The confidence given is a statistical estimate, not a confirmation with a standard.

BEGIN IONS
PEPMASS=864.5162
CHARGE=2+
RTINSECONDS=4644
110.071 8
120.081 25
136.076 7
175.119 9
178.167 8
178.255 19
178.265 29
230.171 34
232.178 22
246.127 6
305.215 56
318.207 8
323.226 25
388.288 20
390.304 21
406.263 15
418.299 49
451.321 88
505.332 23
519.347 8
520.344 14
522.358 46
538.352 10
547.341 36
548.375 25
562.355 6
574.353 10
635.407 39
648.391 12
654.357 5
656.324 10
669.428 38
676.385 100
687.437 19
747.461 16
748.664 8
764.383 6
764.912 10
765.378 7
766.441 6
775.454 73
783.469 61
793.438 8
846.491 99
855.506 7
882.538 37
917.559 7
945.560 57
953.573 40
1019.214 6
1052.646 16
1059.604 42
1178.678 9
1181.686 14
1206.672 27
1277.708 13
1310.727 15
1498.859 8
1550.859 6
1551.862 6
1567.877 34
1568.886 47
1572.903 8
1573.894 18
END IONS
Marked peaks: 451.321 y1 | 522.358 y2 | 669.428 y3 | 1181.686 y8 | 1310.727 y9 | 418.299 b1 | 547.341 b2 | 1059.604 b7 | 1206.672 b8 | 1277.708 b9 | 505.332 y2-17 | 390.304 a1 | 519.347 a2 | 1178.678 a8 | 855.506 prec-18^2 | 120.081 imm(F) | 305.215 tag ion
Putative peptide: [+304.2071]-LEQGVDLFAK[+304.2071]
Probability correct: 0.98
Alternatives: none found
Modified residues: a TMTpro tag on the N-terminus and a TMTpro tag on K10
Explained intensity: 33%
Bonds covered: 5 of 9
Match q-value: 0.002

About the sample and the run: Source organism: Mus musculus. Recorded for this sample: material: heart. The protease here was trypsin. Instrument used: Orbitrap Fusion Lumos. Fragmentation used: HCD.